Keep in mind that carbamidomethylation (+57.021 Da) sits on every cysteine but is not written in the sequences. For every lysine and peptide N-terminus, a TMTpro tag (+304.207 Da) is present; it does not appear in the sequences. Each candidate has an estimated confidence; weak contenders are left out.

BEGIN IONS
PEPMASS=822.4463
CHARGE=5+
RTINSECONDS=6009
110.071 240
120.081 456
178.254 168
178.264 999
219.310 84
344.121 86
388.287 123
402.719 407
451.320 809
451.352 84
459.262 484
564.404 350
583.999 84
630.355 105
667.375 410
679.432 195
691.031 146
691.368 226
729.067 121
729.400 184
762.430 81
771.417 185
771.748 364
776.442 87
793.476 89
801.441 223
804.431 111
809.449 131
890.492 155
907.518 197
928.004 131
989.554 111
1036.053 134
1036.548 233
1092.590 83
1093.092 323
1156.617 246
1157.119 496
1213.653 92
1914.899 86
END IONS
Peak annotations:
| m/z | ion |
|---|---|
| 451.320 | y1 |
| 564.404 | y2 |
| 679.432 | y3 |
| 793.476 | y4 |
| 907.518 | y5 |
| 667.375 | b3 |
| 804.431 | b4 |
| 402.719 | b4 2+ |
| 459.262 | b5 2+ |
| 630.355 | b8 2+ |
| 928.004 | b13 2+ |
| 1036.053 | b15 2+ |
| 691.031 | b15 3+ |
| 1092.590 | b16 2+ |
| 1156.617 | b17 2+ |
| 771.417 | b17 3+ |
| 776.442 | y4-NH3 |
| 890.492 | y5-NH3 |
| 989.554 | y6-NH3 |
| 344.121 | int. NND |
| 110.071 | H immonium |
| 120.081 | F immonium |
| 691.368 | b15 3+ 13C |
| 771.748 | b17 3+ 13C |
| 1036.548 | b15 2+ 13C |
| 1157.119 | b17 2+ 13C |
Putative peptide: SFQHLLQTLNRPDSELQLSTGN(deam)GLFVNNDLK [0.20] / SFQHLLQTLNRPDSELQ(deam)LSTGNGLFVNNDLK [0.15]
Positional isomers that this scan does not fully resolve.
Precursor neutral mass: 4107.195 Da

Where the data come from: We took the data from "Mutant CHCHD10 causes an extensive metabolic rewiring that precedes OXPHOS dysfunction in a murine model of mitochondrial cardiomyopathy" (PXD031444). Sampled organism(s): Mus musculus. Sample conditions: material: heart. Proteins were cut into peptides with trypsin. Run on Orbitrap Fusion Lumos, fragmented with HCD.